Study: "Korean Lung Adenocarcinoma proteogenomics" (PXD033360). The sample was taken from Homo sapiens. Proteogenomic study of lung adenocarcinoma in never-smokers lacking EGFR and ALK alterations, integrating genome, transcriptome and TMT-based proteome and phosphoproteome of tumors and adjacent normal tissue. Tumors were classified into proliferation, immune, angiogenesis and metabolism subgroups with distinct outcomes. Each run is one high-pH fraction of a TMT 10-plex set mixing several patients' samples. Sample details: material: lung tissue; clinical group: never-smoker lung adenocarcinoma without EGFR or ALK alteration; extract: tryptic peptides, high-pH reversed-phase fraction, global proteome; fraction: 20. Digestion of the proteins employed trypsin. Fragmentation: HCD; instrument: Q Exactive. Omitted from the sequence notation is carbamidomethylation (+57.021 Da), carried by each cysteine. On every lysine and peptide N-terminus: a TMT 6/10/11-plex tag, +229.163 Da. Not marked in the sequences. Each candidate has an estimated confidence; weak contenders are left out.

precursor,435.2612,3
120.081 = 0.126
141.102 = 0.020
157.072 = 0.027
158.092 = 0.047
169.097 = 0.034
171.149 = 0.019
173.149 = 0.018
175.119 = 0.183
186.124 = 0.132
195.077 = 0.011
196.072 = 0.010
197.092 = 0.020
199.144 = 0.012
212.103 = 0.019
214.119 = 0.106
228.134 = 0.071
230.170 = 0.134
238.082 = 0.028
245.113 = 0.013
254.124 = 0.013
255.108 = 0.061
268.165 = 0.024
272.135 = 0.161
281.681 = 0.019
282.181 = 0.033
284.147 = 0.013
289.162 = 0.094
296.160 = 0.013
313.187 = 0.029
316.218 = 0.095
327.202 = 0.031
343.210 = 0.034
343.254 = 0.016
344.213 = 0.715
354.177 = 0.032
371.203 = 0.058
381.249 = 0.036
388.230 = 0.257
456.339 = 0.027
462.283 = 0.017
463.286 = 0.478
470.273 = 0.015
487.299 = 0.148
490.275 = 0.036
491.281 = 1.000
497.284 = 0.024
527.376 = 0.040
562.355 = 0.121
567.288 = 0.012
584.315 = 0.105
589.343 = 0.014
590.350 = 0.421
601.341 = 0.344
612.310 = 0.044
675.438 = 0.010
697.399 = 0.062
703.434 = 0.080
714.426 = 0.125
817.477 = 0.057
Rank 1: NFVINVVNR
Conf.: almost certain, 99%
Lower-ranked matches: none
Molecular formula: C56[13C]4H99N16[15N]O15
Mass error: +0.5 ppm
Intensity explained: 88%
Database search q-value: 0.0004
Protein: Collagen alpha-2(VI) chain (COL6A2, P12110)
Measured neutral mass: 1302.762 Da
Residues the ladder does not order: none
Assignments: 175.119 -> y_1+; 289.162 -> y_2+; 388.230 -> y_3+; 487.299 -> y_4+; 601.341 -> y_5+; 714.426 -> y_6+; 344.213 -> b_1+; 491.281 -> b_2+; 590.350 -> b_3+; 703.434 -> b_4+; 817.477 -> b_5+; 158.092 -> y_1-NH3+; 272.135 -> y_2-NH3+; 371.203 -> y_3-NH3+; 470.273 -> y_4-NH3+; 584.315 -> y_5-NH3+; 697.399 -> y_6-NH3+; 316.218 -> a_1+; 463.286 -> a_2+; 562.355 -> a_3+; 675.438 -> a_4+; 171.149 -> internal VV-CO; 186.124 -> internal NV-CO; 199.144 -> internal VV; 214.119 -> internal NV; 228.134 -> internal IN; 313.187 -> internal NVV; 327.202 -> internal VIN; 120.081 -> Imm-F; 230.170 -> intact tag